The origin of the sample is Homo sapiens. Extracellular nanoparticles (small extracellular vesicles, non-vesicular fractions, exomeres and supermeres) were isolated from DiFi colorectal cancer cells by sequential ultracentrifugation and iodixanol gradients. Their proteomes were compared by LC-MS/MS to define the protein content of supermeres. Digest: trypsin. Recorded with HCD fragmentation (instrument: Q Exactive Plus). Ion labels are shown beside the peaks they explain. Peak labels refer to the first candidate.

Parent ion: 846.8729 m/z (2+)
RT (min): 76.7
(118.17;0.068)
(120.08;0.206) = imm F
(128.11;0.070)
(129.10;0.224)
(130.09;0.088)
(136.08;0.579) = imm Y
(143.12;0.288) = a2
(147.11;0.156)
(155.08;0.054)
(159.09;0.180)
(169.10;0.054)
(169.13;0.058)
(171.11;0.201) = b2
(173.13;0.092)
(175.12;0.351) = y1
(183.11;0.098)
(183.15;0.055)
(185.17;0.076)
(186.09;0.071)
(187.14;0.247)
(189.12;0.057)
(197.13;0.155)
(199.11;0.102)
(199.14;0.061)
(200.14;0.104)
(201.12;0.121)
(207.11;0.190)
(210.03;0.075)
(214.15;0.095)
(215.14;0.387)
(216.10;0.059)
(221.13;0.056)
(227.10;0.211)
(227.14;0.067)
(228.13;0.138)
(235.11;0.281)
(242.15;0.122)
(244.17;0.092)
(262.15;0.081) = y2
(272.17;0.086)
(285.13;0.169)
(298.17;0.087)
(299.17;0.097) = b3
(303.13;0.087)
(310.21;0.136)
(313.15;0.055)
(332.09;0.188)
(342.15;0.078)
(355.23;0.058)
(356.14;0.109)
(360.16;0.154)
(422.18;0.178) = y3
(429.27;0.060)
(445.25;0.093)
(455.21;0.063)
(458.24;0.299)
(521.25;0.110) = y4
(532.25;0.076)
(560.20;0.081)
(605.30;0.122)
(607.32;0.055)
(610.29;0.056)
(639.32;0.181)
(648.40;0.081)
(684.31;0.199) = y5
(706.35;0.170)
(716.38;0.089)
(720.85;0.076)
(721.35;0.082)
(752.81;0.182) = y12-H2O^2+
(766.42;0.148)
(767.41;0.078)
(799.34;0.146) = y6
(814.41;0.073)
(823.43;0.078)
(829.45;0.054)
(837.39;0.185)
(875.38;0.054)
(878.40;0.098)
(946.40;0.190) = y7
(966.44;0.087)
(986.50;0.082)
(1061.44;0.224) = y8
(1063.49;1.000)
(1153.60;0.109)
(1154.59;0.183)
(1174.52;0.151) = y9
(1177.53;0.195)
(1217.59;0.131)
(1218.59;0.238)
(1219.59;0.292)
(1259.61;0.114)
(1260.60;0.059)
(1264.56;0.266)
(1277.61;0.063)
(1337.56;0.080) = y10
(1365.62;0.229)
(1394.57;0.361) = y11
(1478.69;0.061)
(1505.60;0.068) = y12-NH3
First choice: AVQGM[Dioxidation]LDFDYVC[Carbamidomethyl]SR (0.90)
Molecular formula: C71H109N19O25S2 | Mass error: +1.7 ppm | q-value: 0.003 | Source protein: ATP-citrate synthase (ACLY, P53396) | Residues: 508-521 | Taxon: Homo sapiens